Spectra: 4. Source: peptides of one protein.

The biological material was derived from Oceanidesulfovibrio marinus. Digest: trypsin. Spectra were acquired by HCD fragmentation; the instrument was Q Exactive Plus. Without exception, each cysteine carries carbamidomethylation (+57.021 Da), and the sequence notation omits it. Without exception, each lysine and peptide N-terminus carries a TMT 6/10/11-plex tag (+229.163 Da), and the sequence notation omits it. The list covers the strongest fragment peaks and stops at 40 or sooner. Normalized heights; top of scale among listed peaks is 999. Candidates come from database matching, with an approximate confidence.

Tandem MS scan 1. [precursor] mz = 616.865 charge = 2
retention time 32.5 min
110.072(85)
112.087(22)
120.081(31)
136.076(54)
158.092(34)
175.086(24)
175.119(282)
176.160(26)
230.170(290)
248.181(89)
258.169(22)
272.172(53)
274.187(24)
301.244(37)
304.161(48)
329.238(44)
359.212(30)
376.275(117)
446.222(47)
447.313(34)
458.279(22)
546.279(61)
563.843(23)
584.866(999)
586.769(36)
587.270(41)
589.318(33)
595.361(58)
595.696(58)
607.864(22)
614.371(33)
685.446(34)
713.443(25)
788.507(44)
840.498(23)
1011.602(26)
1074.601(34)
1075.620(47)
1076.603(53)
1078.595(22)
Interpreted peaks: 584.866 precursor-CH4SO++ | 230.170 whole tag | 175.119 y1 | 329.238 b1 | 301.244 a1 | 158.092 y1-NH3 | 685.446 a5 | 614.371 b4 | 713.443 b5 | 274.187 y2 | 840.498 y8-CH4SO | 112.087 imm R-NH3 | 607.864 precursor-H2O++ | 458.279 b2
Sequence: VEGVVM(+15.99)VVR [almost certain]

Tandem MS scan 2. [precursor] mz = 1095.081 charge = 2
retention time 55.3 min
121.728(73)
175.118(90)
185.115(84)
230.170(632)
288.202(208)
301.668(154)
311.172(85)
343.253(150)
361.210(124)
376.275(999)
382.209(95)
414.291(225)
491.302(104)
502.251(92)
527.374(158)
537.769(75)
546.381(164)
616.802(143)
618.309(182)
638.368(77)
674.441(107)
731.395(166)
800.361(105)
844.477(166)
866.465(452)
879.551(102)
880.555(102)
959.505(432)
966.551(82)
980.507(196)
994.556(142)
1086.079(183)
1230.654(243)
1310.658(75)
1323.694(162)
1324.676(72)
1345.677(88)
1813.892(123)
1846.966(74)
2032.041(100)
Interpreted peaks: 376.275 y1 | 230.170 whole tag | 866.465 y5 | 959.505 b6 | 1230.654 y8 | 980.507 y6 | 1086.079 precursor-H2O++ | 618.309 b3 | 731.395 b4 | 844.477 b5 | 1323.694 b9 | 361.210 b1 | 1813.892 b13 | 491.302 y2 | 1345.677 y9 | 638.368 y3
Sequence: MQELLDHLNPMFDK [almost certain]

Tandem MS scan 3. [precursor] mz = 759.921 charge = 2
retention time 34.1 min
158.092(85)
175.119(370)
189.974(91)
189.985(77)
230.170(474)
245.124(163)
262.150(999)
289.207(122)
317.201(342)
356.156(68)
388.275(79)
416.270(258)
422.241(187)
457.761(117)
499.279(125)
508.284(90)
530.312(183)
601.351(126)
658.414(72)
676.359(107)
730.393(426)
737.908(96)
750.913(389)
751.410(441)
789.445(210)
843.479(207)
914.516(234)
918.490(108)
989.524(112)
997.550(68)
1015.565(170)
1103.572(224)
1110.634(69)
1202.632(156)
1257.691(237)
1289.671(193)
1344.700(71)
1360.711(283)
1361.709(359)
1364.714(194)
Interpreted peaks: 262.150 y2 | 230.170 whole tag | 751.410 precursor-NH3++ | 730.393 b5 | 750.913 precursor-H2O++ | 175.119 y1 | 317.201 b1 | 416.270 b2 | 1257.691 b10 | 914.516 b7 | 1103.572 y10 | 789.445 y7 | 843.479 b6 | 530.312 b3 | 1015.565 b8 | 245.124 y2-NH3 | 1202.632 y11 | 601.351 b4 | 289.207 a1 | 989.524 y9 | 918.490 y8 | 676.359 y6 | 158.092 y1-NH3 | 388.275 a2 | 1110.634 b9-H2O | 997.550 b8-H2O
Sequence: SVNAELATLESR [almost certain]

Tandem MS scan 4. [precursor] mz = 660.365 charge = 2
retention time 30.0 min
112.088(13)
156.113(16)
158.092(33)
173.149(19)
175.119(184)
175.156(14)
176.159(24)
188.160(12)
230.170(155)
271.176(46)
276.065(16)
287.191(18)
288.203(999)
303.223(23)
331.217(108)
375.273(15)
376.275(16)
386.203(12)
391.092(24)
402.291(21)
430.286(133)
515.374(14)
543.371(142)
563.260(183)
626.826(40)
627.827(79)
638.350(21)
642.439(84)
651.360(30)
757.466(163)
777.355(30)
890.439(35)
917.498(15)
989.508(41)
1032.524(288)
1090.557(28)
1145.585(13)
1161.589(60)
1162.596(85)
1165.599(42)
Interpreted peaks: 288.203 y2 | 1032.524 b7 | 175.119 y1 | 563.260 y4 | 757.466 b5 | 230.170 whole tag | 543.371 b3 | 430.286 b2 | 331.217 b1 | 642.439 b4 | 271.176 y2-NH3 | 989.508 y8 | 890.439 y7 | 158.092 y1-NH3 | 777.355 y6 | 651.360 precursor-H2O++ | 391.092 int. DCD | 303.223 a1 | 402.291 a2 | 276.065 int. DC | 917.498 b6 | 515.374 a3 | 112.088 imm R-NH3 | 386.203 y3-NH3
Sequence: TVIVDCDLR [almost certain]

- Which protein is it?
  Polysaccharide biosynthesis tyrosine autokinase (E8L03_20185, A0ABX6NK86).

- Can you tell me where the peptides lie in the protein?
  SVNAELATLESR (337-348), TVIVDCDLR (570-578), MQELLDHLNPMFDK (638-651), VEGVVMVVR (672-680).

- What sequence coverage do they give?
  Covered residues: 44/750 (6%).